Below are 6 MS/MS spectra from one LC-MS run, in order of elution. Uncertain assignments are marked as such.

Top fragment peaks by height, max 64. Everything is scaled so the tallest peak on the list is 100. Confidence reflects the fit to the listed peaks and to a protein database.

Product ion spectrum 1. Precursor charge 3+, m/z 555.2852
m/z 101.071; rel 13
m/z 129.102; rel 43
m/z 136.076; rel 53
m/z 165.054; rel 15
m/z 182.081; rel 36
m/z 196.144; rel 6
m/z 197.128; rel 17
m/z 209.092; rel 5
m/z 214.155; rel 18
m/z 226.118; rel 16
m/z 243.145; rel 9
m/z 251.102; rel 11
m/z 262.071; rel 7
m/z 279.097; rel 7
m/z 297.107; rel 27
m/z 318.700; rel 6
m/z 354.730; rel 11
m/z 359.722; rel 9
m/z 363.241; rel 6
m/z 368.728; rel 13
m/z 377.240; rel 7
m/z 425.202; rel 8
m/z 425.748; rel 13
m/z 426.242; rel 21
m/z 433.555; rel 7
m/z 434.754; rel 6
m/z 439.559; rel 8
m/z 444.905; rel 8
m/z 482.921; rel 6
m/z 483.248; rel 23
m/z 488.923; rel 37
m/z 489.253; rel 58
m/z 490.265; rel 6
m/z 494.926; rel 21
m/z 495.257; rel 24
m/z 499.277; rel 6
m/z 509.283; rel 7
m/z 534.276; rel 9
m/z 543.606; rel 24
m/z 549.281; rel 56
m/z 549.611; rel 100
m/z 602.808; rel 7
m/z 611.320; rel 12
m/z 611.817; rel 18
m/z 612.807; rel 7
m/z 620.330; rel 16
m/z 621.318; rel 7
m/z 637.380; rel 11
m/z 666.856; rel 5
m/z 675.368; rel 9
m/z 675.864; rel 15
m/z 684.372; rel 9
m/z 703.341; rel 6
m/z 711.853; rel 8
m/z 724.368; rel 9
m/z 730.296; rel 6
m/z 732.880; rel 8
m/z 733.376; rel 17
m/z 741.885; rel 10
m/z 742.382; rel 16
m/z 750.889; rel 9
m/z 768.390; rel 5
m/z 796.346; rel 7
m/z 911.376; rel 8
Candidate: QLQRKVDEQNKDY (confidence 0.99)
Formula: C70H114N22O25
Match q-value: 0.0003
Protein: Unconventional myosin-Va (MYO5A, Q9Y4I1)
Fragment matches: a1 (101.07), Imm-Y (136.08), y1 (182.08), a2 (214.16), internal NK (243.15), y2-H2O (279.10), y2 (297.11), b5-H2O^2 (318.70), b6-NH3^2 (368.73), b6^2 (377.24), y3 (425.20), b7-H2O^2 (425.75), b7-NH3^2 (426.24), b7^2 (434.75), b8-H2O^2 (490.27), b8^2 (499.28), b4-NH3 (509.28), prec-H2O^3 (549.28), prec-NH3^3 (549.61), b10-H2O^2 (611.32), b10-NH3^2 (611.82), b10^2 (620.33), b5-NH3 (637.38), b11-H2O^2 (675.37), b11-NH3^2 (675.86), b11^2 (684.37), y11-NH3^2 (703.34), y11^2 (711.85), b12-H2O^2 (732.88), b12-NH3^2 (733.38), b12^2 (741.89), b12^2 iso1 (742.38), y12^2 (768.39), y6 (796.35), y7 (911.38)

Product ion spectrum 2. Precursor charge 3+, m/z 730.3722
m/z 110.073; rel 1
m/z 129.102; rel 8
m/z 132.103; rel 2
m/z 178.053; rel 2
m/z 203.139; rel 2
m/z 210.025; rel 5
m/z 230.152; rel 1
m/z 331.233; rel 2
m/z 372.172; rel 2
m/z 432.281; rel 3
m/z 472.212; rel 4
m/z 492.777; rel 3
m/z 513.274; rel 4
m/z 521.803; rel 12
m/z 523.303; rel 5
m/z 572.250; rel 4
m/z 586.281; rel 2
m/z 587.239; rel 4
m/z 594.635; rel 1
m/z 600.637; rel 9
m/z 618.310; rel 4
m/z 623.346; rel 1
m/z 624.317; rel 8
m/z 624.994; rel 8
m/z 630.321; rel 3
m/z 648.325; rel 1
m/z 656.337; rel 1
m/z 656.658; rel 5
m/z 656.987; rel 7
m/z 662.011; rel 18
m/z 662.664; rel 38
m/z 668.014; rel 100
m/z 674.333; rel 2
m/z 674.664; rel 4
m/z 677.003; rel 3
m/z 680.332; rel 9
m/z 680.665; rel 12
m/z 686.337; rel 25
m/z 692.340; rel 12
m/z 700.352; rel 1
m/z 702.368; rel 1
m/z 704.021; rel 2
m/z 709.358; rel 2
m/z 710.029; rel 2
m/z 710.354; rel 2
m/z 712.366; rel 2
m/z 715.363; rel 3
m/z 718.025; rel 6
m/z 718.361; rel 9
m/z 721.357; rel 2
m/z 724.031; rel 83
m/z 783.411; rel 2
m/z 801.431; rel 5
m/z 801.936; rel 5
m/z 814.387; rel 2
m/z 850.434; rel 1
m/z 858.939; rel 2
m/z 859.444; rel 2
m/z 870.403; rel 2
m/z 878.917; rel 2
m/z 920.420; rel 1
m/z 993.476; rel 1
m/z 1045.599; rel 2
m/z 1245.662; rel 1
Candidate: ADERDRAEAEAREKETKAL with an M+1 precursor (confidence 0.99)
Formula: C88H150N30O35
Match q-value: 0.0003
Protein: Myosin-11 (MYH11, P35749)
Fragment matches: y1 (132.10), y2 (203.14), y3 (331.23), b6^2 (372.17), y4 (432.28), b4 (472.21), y9^2 (523.30), b10^2 (572.25), b5 (587.24), y11^2 (623.35), y17^3 (668.01), prec-H2O^3 (724.03), y14^2 (801.43), y14^2 iso1 (801.94), b7 (814.39), y15-NH3^2 (850.43), y15^2 (858.94), y15^2 iso1 (859.44), b15-NH3^2 (870.40), b15^2 (878.92), b16-H2O^2 (920.42), b17^2 (993.48), y9 (1045.60), y11 (1245.66)

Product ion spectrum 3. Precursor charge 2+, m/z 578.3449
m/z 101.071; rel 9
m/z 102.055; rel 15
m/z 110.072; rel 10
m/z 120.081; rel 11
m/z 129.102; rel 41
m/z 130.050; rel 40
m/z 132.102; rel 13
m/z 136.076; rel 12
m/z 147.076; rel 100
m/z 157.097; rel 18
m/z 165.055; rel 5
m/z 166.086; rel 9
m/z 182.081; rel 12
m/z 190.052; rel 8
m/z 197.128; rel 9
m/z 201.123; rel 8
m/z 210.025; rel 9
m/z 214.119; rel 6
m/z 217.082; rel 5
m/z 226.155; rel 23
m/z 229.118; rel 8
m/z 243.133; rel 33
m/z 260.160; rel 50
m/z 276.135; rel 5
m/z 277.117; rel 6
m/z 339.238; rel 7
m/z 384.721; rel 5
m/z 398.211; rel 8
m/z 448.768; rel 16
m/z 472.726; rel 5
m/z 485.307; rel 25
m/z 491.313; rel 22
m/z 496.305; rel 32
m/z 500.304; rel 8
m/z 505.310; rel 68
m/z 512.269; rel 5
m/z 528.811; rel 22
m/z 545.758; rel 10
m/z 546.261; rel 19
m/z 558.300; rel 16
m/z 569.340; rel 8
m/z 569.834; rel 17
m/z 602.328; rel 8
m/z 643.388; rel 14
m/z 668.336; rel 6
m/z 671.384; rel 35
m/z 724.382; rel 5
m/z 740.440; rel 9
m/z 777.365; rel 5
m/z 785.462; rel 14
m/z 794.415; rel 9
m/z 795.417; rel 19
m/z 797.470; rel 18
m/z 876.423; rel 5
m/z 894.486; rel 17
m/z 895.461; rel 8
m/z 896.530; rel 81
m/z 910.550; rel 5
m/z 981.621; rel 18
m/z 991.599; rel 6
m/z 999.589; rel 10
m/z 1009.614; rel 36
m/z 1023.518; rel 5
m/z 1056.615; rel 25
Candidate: VGGSTRIPKIQ (confidence 0.99)
Formula: C50H90N16O15
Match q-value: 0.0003
Fragment matches: Imm-Q (101.07), a2 (129.10), y1-NH3 (130.05), y1 (147.08), b2 (157.10), b3 (214.12), internal PK (226.16), y2-NH3 (243.13), y2 (260.16), internal IPK (339.24), b8^2 (384.72), b9^2 (448.77), y4 (485.31), b10-H2O^2 (496.31), y9^2 (500.30), b10^2 (505.31), y10^2 (528.81), b6 (558.30), prec-H2O^2 (569.34), prec-NH3^2 (569.83), a7 (643.39), b7 (671.38), b9 (896.53), a10 (981.62), b10-H2O (991.60), y9 (999.59), b10 (1009.61), y10 (1056.62)

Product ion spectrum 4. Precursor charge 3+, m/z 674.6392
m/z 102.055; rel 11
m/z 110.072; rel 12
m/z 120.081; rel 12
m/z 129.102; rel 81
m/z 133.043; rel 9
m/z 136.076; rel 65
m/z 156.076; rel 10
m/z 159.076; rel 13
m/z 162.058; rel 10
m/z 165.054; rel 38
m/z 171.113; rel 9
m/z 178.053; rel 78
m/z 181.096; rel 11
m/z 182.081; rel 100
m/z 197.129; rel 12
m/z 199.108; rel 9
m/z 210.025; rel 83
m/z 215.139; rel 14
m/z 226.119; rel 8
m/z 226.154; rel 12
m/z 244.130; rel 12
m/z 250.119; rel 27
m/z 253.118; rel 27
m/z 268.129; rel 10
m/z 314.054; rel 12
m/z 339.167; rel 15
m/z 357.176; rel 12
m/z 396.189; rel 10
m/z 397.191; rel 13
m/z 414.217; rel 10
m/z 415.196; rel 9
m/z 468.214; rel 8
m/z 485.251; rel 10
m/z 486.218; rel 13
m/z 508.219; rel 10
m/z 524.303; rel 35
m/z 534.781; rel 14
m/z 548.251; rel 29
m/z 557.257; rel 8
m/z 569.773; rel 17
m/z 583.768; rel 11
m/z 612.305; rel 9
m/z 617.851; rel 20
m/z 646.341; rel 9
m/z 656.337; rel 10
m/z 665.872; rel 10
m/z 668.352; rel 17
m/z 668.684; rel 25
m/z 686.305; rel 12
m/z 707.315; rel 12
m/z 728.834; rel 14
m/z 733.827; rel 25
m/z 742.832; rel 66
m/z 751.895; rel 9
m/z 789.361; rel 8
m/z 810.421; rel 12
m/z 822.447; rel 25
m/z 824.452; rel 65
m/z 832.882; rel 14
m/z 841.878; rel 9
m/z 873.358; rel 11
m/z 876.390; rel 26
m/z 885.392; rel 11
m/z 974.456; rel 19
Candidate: (+42.01)-ADKEAGGSDGPRETAPTSAY (confidence 0.35); else another sequence or form (confidence 0.65)
Fragment matches: Imm-E (102.06), Imm-Y (136.08), y1 (182.08), y2 (253.12), b3-H2O (339.17), b3 (357.18), b4 (486.22), b5 (557.26), b14^2 (707.32), b15-H2O^2 (733.83), b15^2 (742.83), b17-H2O^2 (832.88), b17^2 (841.88), b9 (873.36), b18-H2O^2 (876.39), b18^2 (885.39)

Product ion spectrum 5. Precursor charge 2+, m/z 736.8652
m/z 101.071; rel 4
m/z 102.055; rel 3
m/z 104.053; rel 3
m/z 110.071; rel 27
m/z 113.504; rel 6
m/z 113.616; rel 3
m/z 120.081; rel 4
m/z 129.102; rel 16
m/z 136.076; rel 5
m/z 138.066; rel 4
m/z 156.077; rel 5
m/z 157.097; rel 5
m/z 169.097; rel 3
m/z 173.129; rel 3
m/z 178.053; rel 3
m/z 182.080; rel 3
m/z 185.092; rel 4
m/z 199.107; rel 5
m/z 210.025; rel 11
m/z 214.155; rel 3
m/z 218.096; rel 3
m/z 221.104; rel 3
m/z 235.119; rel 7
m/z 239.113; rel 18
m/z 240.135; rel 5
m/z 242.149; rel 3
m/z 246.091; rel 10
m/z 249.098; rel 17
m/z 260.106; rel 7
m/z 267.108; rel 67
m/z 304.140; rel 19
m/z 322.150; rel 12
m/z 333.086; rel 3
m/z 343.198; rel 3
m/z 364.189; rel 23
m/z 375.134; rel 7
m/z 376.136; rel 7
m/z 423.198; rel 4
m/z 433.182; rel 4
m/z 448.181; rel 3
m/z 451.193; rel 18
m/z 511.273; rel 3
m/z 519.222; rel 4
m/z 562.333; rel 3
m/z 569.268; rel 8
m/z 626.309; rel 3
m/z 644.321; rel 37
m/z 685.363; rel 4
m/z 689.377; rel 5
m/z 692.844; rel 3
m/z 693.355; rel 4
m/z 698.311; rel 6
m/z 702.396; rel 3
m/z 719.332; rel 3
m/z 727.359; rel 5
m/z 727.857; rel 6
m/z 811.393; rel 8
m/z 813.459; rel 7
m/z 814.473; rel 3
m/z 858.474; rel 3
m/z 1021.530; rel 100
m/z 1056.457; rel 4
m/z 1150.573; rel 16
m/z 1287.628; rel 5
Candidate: SPHEPILEGSRSY with an M+1 precursor (confidence 0.99)
Formula: C64H98N18O22
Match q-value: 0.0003
Protein: Double-stranded RNA-specific editase 1 (ADARB1, P78563)
Fragment matches: Imm-E (102.06), Imm-H (110.07), Imm-Y (136.08), a2 (157.10), y1 (182.08), b2 (185.09), internal PH (235.12), internal HE-CO (239.11), internal HE-H2O (249.10), internal HE (267.11), b3-H2O (304.14), b3 (322.15), a4 (423.20), b4-H2O (433.18), b4 (451.19), y9^2 (511.27), y5 (569.27), y11^2 (644.32), y12^2 (692.84), y6 (698.31), prec-H2O^2 (727.36), prec-H2O^2 iso1 (727.86), y7 (811.39), y9 (1021.53), y10 (1150.57), y11 (1287.63)

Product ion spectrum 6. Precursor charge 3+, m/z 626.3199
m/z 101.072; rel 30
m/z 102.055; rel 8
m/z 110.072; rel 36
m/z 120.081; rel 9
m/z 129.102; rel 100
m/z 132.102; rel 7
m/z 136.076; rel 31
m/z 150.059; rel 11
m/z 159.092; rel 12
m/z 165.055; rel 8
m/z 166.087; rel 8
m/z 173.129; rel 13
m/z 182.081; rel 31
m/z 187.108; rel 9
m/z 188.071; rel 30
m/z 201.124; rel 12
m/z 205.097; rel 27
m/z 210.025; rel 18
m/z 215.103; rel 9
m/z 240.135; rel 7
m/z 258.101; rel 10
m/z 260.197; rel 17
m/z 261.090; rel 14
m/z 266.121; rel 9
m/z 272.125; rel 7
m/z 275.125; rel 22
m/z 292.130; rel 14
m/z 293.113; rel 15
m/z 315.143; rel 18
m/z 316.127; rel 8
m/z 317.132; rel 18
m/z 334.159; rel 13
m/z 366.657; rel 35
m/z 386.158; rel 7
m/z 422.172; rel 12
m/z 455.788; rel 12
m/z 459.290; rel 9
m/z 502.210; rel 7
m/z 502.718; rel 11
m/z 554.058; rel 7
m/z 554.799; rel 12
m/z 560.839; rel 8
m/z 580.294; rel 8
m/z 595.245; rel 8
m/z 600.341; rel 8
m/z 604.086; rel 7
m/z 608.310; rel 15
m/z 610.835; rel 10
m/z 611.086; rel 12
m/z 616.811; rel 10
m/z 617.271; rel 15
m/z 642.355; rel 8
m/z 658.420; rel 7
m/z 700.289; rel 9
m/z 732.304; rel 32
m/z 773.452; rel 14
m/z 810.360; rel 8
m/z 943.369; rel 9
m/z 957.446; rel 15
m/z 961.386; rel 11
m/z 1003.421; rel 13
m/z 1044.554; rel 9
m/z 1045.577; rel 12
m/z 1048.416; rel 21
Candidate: HHEGGVDVGDVDAKAQKL with an M+2 precursor (confidence 0.99)
Formula: C79H127N25O28
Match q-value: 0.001
Protein: ATP-citrate synthase (ACLY, P53396)
Fragment matches: Imm-Q (101.07), Imm-E (102.06), Imm-H (110.07), y1 (132.10), y2 (260.20), internal GVD (272.13), b2 (275.13), b7^2 (366.66), b3-H2O (386.16), y4 (459.29), b10^2 (502.21), b6 (617.27), y6 (658.42), b7 (732.30), y7 (773.45), b10 (1003.42), y10 (1044.55)

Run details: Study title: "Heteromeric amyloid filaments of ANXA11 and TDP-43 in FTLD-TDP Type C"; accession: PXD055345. The analysed material came from Homo sapiens. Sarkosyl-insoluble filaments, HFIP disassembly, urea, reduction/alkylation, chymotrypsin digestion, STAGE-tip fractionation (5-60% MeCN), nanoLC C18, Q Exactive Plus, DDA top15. Sample conditions: material: prefrontal cortex, sarkosyl-insoluble filament extract; clinical group: FTLD-TDP type C; extract: sarkosyl-insoluble, chymotrypsin digest; fraction: 1. The proteins underwent chymotrypsin digestion. Acquisition details: instrument Q Exactive Plus, fragmentation HCD.